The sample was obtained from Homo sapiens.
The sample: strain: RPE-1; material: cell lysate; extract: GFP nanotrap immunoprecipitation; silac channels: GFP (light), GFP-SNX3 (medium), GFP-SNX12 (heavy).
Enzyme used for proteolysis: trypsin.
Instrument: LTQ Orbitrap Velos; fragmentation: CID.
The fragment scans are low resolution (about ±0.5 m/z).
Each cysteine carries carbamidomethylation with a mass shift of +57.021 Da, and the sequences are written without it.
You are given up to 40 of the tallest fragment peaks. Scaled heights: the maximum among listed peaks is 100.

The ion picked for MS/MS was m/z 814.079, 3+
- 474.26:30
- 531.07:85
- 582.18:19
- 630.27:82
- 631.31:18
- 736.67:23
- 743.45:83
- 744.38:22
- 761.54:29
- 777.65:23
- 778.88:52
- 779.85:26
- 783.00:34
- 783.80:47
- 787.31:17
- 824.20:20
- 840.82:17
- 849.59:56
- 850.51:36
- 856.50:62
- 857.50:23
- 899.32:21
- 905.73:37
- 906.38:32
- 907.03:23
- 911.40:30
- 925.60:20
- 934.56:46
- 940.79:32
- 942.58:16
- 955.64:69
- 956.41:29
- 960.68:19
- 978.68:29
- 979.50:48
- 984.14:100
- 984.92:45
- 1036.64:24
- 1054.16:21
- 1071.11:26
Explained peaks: y4 = 474.26 | y5 = 531.07 | y6 = 630.27 | y7 = 743.45 | y8 = 856.50 | b16²⁺ = 849.59 | b17²⁺ = 906.38 | b19²⁺ = 984.14 | y9 or b18²⁺ = 955.64 | y6+i = 631.31 | y7+i = 744.38 | y8+i = 857.50
Suggested sequence: AM(ox)QDAEVSK(+8)SDIGEVILVGGMTR(+10)
Conf.: fairly high, 90%
Modified residues: oxidation on M2, a heavy SILAC label on K9 and a heavy SILAC label on R23 | Molecular formula: C88[13C]12H172N22[15N]6O37S2 | Calculated monoisotopic mass: 2439.2104 Da | Matched intensity: 45% | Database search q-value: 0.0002 | Protein: Stress-70 protein, mitochondrial (HSPA9, P38646) | Protein positions: 369-391 | Measured neutral mass: 2439.215 Da